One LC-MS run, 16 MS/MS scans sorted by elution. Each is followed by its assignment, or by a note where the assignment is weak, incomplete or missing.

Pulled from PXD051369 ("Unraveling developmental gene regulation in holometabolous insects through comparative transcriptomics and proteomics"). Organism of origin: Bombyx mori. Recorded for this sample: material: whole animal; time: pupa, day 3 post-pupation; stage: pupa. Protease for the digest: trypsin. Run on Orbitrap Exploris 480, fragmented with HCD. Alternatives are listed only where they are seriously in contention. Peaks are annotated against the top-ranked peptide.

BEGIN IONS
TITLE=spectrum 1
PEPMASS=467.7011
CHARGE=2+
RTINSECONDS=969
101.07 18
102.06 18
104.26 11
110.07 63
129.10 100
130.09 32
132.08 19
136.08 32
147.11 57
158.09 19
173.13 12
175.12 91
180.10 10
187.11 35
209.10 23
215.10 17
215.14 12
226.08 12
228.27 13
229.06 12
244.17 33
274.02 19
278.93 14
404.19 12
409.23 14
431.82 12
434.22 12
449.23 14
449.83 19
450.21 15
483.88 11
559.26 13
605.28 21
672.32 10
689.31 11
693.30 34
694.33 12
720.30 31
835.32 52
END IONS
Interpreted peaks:
147.11 → y1+ +K
244.17 → y2+ +P
404.19 → y3+ +C[+57.0215]
605.28 → y5+ +SN
720.30 → y6+ +D
835.32 → y7+ +D
215.10 → b2+ +VD
129.10 → y1-H2O+
130.09 → y1-NH3+
187.11 → a2+
Putative peptide: VDDSNC[+57.0215]PK
Assignment confidence: very high
Precursor error: +1.6 ppm
Matched intensity: 40%
Backbone bonds with an ion: 6 of 7

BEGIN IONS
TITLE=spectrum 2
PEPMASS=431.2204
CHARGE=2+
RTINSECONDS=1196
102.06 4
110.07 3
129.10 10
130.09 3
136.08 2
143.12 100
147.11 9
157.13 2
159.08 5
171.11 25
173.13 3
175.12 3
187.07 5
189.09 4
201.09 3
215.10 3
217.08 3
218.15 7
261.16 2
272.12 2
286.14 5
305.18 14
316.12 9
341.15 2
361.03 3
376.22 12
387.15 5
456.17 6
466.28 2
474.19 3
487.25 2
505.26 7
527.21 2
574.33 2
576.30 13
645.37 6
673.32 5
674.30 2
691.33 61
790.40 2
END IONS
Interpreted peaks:
147.11 → y1+ +K
218.15 → y2+ +A
305.18 → y3+ +S
376.22 → y4+ +A
505.26 → y5+ +E
576.30 → y6+ +A
691.33 → y7+ +D
790.40 → y8+ +V
171.11 → b2+ +AV
286.14 → b3+ +D
129.10 → y1-H2O+
130.09 → y1-NH3+
487.25 → y5-H2O+
673.32 → y7-H2O+
674.30 → y7-NH3+
143.12 → a2+
159.08 → int(AS)
187.07 → int(DA)
201.09 → int(AE)
215.10 → int(VD)
272.12 → int(AEA)
316.12 → int(DAE)
387.15 → int(DAEA)
102.06 → immonium E
Putative peptide: AVDAEASAK
Assignment confidence: very high
Precursor error: +2.7 ppm
Matched intensity: 87%
Backbone bonds with an ion: 8 of 8
Protein's organism: Bombyx mori

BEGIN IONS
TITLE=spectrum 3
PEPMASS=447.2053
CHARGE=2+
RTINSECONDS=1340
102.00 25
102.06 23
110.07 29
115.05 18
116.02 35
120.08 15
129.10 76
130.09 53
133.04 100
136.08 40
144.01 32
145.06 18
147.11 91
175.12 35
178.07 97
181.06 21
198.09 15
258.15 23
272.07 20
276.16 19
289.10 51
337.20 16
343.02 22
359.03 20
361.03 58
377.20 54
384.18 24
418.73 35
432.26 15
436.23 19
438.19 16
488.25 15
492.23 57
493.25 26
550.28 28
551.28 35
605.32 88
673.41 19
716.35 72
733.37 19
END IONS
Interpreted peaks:
147.11 → y1+ +K
276.16 → y2+ +E
377.20 → y3+ +T
492.23 → y4+ +D
605.32 → y5+ +L
733.37 → y6+ +Q
289.10 → b2+ +C[+57.0215]Q
129.10 → y1-H2O+
130.09 → y1-NH3+
258.15 → y2-H2O+
716.35 → y6-NH3+
272.07 → b2-NH3+
133.04 → a1+
102.06 → immonium E
Putative peptide: C[+57.0215]QLDTEK
Assignment confidence: very high
Precursor error: +0.0 ppm
Matched intensity: 51%
Backbone bonds with an ion: 6 of 6
Protein's organism: Bombyx mori

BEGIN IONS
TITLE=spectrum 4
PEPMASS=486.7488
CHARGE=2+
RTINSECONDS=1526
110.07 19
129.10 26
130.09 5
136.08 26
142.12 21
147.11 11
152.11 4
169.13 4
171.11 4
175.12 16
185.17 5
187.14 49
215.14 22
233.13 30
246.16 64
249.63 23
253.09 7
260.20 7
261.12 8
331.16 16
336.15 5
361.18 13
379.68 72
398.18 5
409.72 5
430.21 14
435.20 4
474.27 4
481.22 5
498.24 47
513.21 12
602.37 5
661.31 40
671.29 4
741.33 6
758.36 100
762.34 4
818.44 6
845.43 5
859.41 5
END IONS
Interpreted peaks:
175.12 → y1+ +R
246.16 → y2+ +A
361.18 → y3+ +D
498.24 → y4+ +H
249.63 → y4++
661.31 → y5+ +Y
331.16 → y5++
758.36 → y6+ +P
379.68 → y6++
859.41 → y7+ +T
430.21 → y7++
215.14 → b2+ +IT
481.22 → y4-NH3+
741.33 → y6-NH3+
187.14 → a2+
233.13 → int(PY-CO)
253.09 → int(HD)
261.12 → int(PY)
398.18 → int(PYH)
513.21 → int(PYHD)
110.07 → immonium H
136.08 → immonium Y
Putative peptide: ITPYHDAR
Assignment confidence: very high
Precursor error: +0.6 ppm
Matched intensity: 82%
Backbone bonds with an ion: 7 of 7
Protein's organism: Bombyx mori

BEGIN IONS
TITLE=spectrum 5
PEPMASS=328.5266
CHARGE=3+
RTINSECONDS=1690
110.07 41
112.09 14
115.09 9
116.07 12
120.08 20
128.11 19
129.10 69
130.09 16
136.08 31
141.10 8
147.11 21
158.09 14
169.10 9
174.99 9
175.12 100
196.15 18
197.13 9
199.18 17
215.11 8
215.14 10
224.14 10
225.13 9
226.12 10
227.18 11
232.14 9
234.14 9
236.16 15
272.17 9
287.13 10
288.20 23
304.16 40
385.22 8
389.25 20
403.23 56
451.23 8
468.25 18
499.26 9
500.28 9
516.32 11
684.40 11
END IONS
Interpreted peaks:
175.12 → y1+ +R
304.16 → y2+ +E
403.23 → y3+ +V
516.32 → y4+ +L
684.40 → y6+ +PA
468.25 → b5+
158.09 → y1-NH3+
287.13 → y2-NH3+
385.22 → y3-H2O+
451.23 → b5-NH3+
226.12 → b5-NH3++
272.17 → a3+
112.09 → immonium R-NH3
Putative peptide: GNKPALVER
Assignment confidence: very high
Precursor error: +2.0 ppm
Matched intensity: 41%
Backbone bonds with an ion: 5 of 8
Protein's organism: Bombyx mori

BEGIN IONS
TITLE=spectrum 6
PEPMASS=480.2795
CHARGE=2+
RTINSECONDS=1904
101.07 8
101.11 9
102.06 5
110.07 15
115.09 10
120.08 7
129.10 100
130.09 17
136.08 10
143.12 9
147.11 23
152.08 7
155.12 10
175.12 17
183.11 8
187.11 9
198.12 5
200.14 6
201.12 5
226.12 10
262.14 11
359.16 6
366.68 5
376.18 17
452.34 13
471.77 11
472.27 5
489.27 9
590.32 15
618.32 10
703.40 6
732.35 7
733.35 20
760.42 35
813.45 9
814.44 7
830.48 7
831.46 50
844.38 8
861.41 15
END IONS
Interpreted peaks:
147.11 → y1+ +K
262.14 → y2+ +D
376.18 → y3+ +N
489.27 → y4+ +L
590.32 → y5+ +T
703.40 → y6+ +L
760.42 → y7+ +G
831.46 → y8+ +A
200.14 → b2+ +KA
813.45 → b8+
129.10 → y1-H2O+
130.09 → y1-NH3+
359.16 → y3-NH3+
814.44 → y8-NH3+
183.11 → b2-NH3+
101.11 → a1+
Putative peptide: KAGLTLNDK
Assignment confidence: very high
Precursor error: -0.3 ppm
Matched intensity: 59%
Backbone bonds with an ion: 8 of 8
Protein's organism: Bombyx mori

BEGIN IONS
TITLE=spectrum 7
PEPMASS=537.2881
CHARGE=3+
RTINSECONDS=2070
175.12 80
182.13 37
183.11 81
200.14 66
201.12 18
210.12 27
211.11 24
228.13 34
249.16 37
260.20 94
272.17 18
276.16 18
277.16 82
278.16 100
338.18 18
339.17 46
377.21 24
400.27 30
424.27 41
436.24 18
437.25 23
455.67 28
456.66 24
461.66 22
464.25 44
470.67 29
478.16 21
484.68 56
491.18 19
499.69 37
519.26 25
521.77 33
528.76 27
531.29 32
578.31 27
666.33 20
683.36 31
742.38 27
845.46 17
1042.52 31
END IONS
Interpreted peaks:
276.16 → y2+ +EK
377.21 → y3+ +T
742.38 → y6+ +EHV
464.25 → y8++ +GK
1042.52 → y9+ +D
521.77 → y9++
578.31 → y10++ +I
228.13 → b2+ +QV
683.36 → b6+
210.12 → b2-H2O+
211.11 → b2-NH3+
338.18 → b3-H2O+
339.17 → b3-NH3+
437.25 → b4-H2O+
200.14 → a2+
531.29 → precursor-H2O+++
Putative peptide: QVQVIDGKEHVTEK
Assignment confidence: very high
Precursor error: -2.9 ppm
Matched intensity: 34%
Backbone bonds with an ion: 7 of 13

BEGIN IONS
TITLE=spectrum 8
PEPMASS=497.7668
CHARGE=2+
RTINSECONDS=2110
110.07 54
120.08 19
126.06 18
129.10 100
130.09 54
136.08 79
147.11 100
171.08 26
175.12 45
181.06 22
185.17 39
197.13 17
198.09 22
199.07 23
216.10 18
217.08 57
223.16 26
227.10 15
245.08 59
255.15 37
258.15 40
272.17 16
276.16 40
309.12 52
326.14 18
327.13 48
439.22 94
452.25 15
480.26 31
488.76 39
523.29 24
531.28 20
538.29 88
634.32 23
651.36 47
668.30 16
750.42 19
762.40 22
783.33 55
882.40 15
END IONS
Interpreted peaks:
147.11 → y1+ +K
276.16 → y2+ +E
439.22 → y3+ +Y
538.29 → y4+ +V
651.36 → y5+ +I
216.10 → b2+ +QS
129.10 → y1-H2O+
130.09 → y1-NH3+
258.15 → y2-H2O+
762.40 → y6-NH3+
198.09 → b2-H2O+
199.07 → b2-NH3+
326.14 → b3-H2O+
327.13 → b3-NH3+
488.76 → precursor-H2O++
136.08 → immonium Y
Putative peptide: QSQIVYEK
Assignment confidence: very high
Precursor error: +6.0 ppm
Matched intensity: 54%
Backbone bonds with an ion: 6 of 7
Protein's organism: Bombyx mori

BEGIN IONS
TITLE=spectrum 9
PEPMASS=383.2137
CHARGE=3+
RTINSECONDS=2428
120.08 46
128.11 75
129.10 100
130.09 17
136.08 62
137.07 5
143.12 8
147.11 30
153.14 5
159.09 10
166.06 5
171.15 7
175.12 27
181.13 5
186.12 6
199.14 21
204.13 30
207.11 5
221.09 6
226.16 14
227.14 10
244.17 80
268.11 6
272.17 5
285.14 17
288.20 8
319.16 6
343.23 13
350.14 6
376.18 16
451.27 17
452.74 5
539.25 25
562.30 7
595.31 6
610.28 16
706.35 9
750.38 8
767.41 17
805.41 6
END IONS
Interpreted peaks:
147.11 → y1+ +K
244.17 → y2+ +P
343.23 → y3+ +V
706.35 → b6+
805.41 → b7+ +V
129.10 → y1-H2O+
130.09 → y1-NH3+
226.16 → y2-H2O+
227.14 → y2-NH3+
350.14 → int(YGE)
136.08 → immonium Y
Putative peptide: VKYGEEVVPK
Assignment confidence: high
Precursor error: -8.0 ppm
Matched intensity: 45%
Backbone bonds with an ion: 4 of 9
Protein's organism: Bombyx mori

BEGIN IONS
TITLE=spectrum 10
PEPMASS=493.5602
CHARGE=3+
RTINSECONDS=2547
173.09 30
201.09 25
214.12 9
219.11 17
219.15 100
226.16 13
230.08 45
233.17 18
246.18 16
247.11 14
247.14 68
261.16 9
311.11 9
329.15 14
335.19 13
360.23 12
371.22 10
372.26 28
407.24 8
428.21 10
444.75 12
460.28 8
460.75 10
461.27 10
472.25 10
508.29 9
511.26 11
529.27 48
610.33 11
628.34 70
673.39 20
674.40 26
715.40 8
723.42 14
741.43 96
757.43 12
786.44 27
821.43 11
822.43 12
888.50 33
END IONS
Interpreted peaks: none made
Putative peptide: SPQPPESWEHER
Assignment confidence: low
Probably mixed in: VFLVGHTSK [z=2] - b2+ 247.14, y3+ 335.19, b3+ 360.23, y4+ 472.25, y5+ 529.27, y6+ 628.34, y7+ 741.43, y8+ 888.50

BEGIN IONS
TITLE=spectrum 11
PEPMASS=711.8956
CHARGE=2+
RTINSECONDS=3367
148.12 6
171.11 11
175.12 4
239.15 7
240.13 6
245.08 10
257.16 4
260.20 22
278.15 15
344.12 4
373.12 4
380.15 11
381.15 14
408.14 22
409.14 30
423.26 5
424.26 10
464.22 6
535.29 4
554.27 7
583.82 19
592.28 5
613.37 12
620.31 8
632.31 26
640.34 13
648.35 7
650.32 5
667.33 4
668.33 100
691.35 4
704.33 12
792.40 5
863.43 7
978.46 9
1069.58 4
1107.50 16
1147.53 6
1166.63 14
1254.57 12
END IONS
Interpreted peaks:
613.37 → y6+
1069.58 → y10+
535.29 → y10++
1166.63 → y11+ +P
583.82 → y11++
257.16 → b2+ +KQ
239.15 → b2-H2O+
240.13 → b2-NH3+
Putative peptide: KQPPIMDPAGLQK
Assignment confidence: high
Precursor error: +4.6 ppm
Matched intensity: 14%
Backbone bonds with an ion: 3 of 12
Protein's organism: Bombyx mori

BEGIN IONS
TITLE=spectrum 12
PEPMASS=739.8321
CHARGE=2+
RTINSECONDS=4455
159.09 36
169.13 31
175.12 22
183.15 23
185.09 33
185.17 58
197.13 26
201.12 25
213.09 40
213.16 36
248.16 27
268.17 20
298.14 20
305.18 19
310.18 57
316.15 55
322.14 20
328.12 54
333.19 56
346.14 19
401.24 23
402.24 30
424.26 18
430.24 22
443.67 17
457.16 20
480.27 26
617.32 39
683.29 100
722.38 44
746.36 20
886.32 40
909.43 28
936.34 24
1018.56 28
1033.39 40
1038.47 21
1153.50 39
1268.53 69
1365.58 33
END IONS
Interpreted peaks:
333.19 → y2+ +WK
480.27 → y3+ +F
617.32 → y4+ +H
746.36 → y5+ +E
909.43 → y6+ +Y
1038.47 → y7+ +E
1153.50 → y8+ +D
1268.53 → y9+ +D
1365.58 → y10+ +P
683.29 → y10++
183.15 → a2+
328.12 → int(PDD)
457.16 → int(PDDE)
159.09 → immonium W
Putative peptide: IPDDEYEHFWK
Assignment confidence: very high
Precursor error: -1.2 ppm
Matched intensity: 42%
Backbone bonds with an ion: 9 of 10
Protein's organism: Bombyx mori

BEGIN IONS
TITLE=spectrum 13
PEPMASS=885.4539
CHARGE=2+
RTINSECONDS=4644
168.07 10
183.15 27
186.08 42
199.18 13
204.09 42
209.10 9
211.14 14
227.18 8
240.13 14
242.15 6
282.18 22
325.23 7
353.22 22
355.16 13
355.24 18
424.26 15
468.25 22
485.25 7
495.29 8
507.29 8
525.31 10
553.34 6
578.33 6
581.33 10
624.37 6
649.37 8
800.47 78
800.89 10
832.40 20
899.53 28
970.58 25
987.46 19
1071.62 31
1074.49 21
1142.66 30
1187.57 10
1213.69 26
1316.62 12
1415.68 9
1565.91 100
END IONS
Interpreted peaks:
485.25 → y4+
987.46 → y8+
1074.49 → y9+ +S
1187.57 → y10+ +I
1316.62 → y11+ +E
1415.68 → y12+ +V
227.18 → b2+ +II
355.24 → b3+ +Q
199.18 → a2+
Putative peptide: IIQVEISPEEFHNSK
Assignment confidence: high
Precursor error: -3.6 ppm
Matched intensity: 15%
Backbone bonds with an ion: 7 of 14
Protein's organism: Bombyx mori

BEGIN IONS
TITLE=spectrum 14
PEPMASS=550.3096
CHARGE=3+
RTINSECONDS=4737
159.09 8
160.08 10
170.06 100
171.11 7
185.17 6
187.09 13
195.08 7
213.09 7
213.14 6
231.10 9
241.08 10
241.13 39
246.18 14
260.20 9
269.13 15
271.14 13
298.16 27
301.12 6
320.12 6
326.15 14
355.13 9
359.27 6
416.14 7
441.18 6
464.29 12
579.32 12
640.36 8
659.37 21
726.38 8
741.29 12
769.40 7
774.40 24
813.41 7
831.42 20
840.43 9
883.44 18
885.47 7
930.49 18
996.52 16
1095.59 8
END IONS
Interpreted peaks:
769.40 → y7+
883.44 → y8+ +N
996.52 → y9+ +L
1095.59 → y10+ +V
271.14 → b3+ +VGN
Putative peptide: VGNLAVVLNESAHVAR
Assignment confidence: high
Precursor error: +0.8 ppm
Matched intensity: 11%
Backbone bonds with an ion: 5 of 15
Protein's organism: Bombyx mori

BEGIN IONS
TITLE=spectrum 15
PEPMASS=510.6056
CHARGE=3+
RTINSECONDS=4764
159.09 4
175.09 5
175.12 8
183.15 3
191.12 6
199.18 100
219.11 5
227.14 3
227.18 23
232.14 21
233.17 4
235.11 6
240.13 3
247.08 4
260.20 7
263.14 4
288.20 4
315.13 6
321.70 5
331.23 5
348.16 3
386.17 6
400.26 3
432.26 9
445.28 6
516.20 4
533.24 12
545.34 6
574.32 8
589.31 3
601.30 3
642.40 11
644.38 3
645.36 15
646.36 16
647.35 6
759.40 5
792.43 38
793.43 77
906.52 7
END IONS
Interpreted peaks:
175.12 → y1+ +R
288.20 → y2+ +L
432.26 → y4+ +SG
545.34 → y5+ +L
642.40 → y6+ +P
321.70 → y6++
247.08 → b2+ +MD
Putative peptide: MDVEKDGLPLSGLR
Assignment confidence: high
Precursor error: +2.0 ppm
Matched intensity: 10%
Backbone bonds with an ion: 6 of 13
Protein's organism: Bombyx mori
Probably mixed in: LIFAENAIK [z=2] - b2+ 227.18, y2+ 260.20, y3+ 331.23, y4+ 445.28, y5+ 574.32, y6+ 645.36, b7+ 759.40, y7+ 792.43

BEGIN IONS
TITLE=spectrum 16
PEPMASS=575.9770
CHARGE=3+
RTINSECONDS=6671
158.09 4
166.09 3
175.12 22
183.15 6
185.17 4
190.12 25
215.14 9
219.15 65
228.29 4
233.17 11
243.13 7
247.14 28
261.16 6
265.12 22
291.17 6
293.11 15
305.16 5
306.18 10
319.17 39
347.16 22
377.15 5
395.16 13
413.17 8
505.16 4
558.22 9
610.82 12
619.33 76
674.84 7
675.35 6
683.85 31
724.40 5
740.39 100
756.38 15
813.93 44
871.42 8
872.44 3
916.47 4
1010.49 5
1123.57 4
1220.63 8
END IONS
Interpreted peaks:
175.12 → y1+ +R
756.38 → y5+
871.42 → y6+ +D
619.33 → y9++ +PIR
683.85 → y10++ +E
740.39 → y11++ +L
813.93 → y12++ +F
247.14 → b2+ +VF
158.09 → y1-NH3+
305.16 → y2-NH3+
1010.49 → y7-NH3+
1123.57 → y8-NH3+
1220.63 → y9-NH3+
610.82 → y9-NH3++
674.84 → y10-H2O++
219.15 → a2+
215.14 → int(LE-CO)
233.17 → int(FL-CO)
243.13 → int(LE)
261.16 → int(FL)
Putative peptide: VFLEPIRDWTFFR
Assignment confidence: very high
Precursor error: +3.1 ppm
Matched intensity: 69%
Backbone bonds with an ion: 7 of 12
Protein's organism: Bombyx mori